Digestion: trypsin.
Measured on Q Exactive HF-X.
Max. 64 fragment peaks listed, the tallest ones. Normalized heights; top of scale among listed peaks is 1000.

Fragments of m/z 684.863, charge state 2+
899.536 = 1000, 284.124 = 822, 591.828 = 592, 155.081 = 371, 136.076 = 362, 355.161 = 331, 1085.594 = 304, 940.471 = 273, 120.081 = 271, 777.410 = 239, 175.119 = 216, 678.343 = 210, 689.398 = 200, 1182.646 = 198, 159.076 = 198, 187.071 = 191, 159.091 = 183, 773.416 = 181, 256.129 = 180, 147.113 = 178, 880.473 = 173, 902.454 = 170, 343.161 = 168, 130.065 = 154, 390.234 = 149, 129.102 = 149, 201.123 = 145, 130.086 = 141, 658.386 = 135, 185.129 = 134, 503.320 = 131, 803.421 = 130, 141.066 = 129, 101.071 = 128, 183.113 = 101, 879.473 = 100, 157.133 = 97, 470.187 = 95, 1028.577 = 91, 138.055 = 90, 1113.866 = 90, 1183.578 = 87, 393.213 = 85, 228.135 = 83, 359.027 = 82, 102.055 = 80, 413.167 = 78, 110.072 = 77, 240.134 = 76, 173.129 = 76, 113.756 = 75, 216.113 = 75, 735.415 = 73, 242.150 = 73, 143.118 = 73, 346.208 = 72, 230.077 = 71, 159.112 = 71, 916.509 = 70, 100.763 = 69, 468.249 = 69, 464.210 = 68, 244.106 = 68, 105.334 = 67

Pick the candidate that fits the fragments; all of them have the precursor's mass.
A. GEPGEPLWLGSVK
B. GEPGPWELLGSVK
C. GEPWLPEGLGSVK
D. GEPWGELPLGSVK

The answer is GEPGEPLWLGSVK, option A.

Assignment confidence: secure
Explained peaks:
| m/z | ion |
|---|---|
| 102.06 | immonium E |
| 129.10 | y1-H2O |
| 130.09 | y1-NH3 |
| 147.11 | y1 |
| 155.08 | int(PG) |
| 159.08 | a2 |
| 159.09 | immonium W |
| 187.07 | b2 |
| 256.13 | a3 |
| 284.12 | b3 |
| 390.23 | y4 |
| 413.17 | int(EPGE) |
| 470.19 | b5 |
| 503.32 | y5 |
| 591.83 | y11 2+ |
| 689.40 | y6 |
| 899.54 | y8 |
| 1028.58 | y9 |
| 1085.59 | y10 |
| 1182.65 | y11 |